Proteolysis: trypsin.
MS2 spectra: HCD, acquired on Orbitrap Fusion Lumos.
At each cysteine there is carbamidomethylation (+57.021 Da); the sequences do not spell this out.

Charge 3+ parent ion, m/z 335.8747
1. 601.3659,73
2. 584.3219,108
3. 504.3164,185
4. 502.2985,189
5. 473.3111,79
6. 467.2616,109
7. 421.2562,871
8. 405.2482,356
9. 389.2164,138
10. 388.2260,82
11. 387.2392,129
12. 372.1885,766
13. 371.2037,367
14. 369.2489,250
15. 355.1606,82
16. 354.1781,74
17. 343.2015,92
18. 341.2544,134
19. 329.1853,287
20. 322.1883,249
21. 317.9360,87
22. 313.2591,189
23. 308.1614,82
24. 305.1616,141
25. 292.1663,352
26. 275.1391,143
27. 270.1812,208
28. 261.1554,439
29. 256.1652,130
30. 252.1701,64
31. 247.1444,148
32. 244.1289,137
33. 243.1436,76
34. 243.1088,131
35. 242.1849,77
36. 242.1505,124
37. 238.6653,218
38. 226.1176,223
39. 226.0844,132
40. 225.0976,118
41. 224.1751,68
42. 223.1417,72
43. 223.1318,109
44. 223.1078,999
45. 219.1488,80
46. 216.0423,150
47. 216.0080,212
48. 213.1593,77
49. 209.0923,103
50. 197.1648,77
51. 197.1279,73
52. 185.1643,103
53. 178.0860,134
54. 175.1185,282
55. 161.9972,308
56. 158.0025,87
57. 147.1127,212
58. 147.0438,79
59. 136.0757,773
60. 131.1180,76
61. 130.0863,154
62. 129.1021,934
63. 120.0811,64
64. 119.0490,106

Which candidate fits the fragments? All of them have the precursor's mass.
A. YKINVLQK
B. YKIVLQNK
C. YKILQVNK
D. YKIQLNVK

B
Matched b and y fragment ions: 4 for A, 8 for B, 5 for C and 5 for D.

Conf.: 99%
Fragment ions: y1-H2O 129.1021, y1-NH3 130.0863, imm Y 136.0757, y1 147.1127, y2-H2O 243.1436, y2-NH3 244.1289, y2 261.1554, b2-NH3 275.1391, b2 292.1663, int(KIV) 341.2544, y3-H2O 371.2037, y3-NH3 372.1885, b3-H2O 387.2392, b3-NH3 388.2260, y3 389.2164, b3 405.2482, y4 502.2985, b4 504.3164, y5 601.3659